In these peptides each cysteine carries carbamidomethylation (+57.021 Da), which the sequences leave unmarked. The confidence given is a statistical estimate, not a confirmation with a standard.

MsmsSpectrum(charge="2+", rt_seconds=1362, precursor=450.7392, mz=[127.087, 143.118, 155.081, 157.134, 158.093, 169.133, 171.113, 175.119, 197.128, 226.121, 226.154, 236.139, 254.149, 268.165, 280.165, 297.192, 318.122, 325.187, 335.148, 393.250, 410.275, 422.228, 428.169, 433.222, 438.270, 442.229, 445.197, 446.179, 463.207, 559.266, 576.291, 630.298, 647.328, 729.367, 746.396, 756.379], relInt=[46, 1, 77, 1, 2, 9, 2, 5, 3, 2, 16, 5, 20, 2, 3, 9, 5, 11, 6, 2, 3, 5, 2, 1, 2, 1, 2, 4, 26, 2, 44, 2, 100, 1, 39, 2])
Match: GPVAIQCR
Certainty: 0.99
Modifications: only the fixed ones
Elemental formula: C37H65N13O11S
Organism: Toxoplasma gondii
Peak labels:
175.119,y_1
335.148,y_2
463.207,y_3
576.291,y_4
647.328,y_5
746.396,y_6
422.228,y_7^2+
155.081,b_2
254.149,b_3
325.187,b_4
438.270,b_5
158.093,y_1-NH3
318.122,y_2-NH3
445.197,y_3-H2O
446.179,y_3-NH3
559.266,y_4-NH3
630.298,y_5-NH3
729.367,y_6-NH3
236.139,b_3-H2O
127.087,a_2
226.154,a_3
297.192,a_4
410.275,a_5
442.229,p-NH3^2+
143.118,VA-CO internal
169.133,PV-CO internal
171.113,VA internal
197.128,PV internal
268.165,PVA internal

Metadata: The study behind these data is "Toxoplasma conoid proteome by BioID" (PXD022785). The sample comes from Toxoplasma gondii RH. About 2 billion tachyzoites given 150 µM biotin for 24 h, lysed in RIPA, streptavidin magnetic bead enrichment, on-bead trypsin digestion, C18 desalting; nano-UPLC C18 30-min gradient, Q Exactive DDA top-20 HCD, positive mode. Experimental condition: strain: RH Δku80 TATi; material: tachyzoites; treatment: biotin; dose: 150 µM; time: 24 h; medium: ED1 medium in human foreskin fibroblasts; extract: streptavidin pulldown. The peptides result from digestion with trypsin. Instrument used: Q Exactive.